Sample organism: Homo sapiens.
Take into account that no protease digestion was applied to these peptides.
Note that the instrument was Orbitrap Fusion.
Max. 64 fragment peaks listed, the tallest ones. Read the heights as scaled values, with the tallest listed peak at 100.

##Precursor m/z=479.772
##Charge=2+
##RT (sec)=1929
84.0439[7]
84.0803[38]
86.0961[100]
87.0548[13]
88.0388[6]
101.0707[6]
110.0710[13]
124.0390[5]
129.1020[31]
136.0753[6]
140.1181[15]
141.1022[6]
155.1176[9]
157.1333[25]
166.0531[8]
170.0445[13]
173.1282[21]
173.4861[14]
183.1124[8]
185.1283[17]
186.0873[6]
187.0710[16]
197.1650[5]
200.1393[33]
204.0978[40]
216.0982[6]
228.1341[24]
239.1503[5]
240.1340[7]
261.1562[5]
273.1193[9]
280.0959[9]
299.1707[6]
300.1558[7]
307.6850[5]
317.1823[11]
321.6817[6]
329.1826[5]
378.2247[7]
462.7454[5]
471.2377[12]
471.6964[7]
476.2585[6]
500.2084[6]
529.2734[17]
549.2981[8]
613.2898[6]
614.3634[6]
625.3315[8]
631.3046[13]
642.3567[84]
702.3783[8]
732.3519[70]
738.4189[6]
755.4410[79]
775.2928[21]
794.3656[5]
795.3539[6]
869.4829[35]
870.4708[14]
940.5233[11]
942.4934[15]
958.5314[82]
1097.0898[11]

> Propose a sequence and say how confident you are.
KQSQGILNA
Confidence in the match: high, 99%

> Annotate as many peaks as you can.
- y(2), 204.10
- y(3), 317.18
- y(7), 702.38
- b(5), 529.27
- b(6), 642.36
- b(6)²⁺, 321.68
- b(7), 755.44
- b(7)²⁺, 378.22
- b(8), 869.48
- y(2)-H2O, 186.09
- y(2)-NH3, 187.07
- y(3)-H2O, 299.17
- y(3)-NH3, 300.16
- b(2)-H2O, 239.15
- b(2)-NH3, 240.13
- b(6)-NH3, 625.33
- b(7)-NH3, 738.42
- a(6), 614.36
- parent, 958.53
- int(SQG), 273.12
- imm. Q-NH3, 84.04
- imm. K-NH3, 84.08
- imm. L/I, 86.10
- imm. N, 87.05
- imm. Q, 101.07